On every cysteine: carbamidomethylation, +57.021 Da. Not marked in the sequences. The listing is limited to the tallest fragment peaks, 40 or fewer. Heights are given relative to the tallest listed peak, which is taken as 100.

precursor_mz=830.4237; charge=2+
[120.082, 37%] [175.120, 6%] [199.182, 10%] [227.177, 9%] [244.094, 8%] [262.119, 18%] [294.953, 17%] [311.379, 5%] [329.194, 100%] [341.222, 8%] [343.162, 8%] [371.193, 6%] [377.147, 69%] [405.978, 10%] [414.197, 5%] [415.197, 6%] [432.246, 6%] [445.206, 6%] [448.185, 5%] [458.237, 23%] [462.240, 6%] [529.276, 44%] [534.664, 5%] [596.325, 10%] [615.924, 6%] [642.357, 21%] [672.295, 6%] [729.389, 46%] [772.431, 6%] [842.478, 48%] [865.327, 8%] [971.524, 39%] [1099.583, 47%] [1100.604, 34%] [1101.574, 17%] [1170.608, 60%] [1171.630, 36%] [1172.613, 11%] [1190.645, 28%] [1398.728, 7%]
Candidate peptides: {"FNDLAQELSIAEPGR": "99%"}
Modified residues: none | Theoretical neutral mass: 1658.8264 Da | Matched intensity: 70% | Backbone bonds with an ion: 12 of 14 | From protein: Protein cramped-like (CRAMP1, Q96RY5) | Protein positions: 1236-1250 | Precursor neutral mass: 1658.833 Da | Residues whose order the peaks leave open: F1-N2, P13-G14
Peak identities: 120.082 [imm(F)], 175.120 [y1], 262.119 [b2], 329.194 [y3], 343.162 [NDL internal], 371.193 [QEL internal], 377.147 [b3], 414.197 [NDLA internal], 458.237 [y4], 529.276 [y5], 642.357 [y6], 672.295 [b6-NH3], 729.389 [y7], 842.478 [y8], 971.524 [y9], 1099.583 [y10], 1170.608 [y11], 1398.728 [y13]

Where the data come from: Derived from Homo sapiens. Digested with trypsin. Tandem mass spectra were obtained by HCD.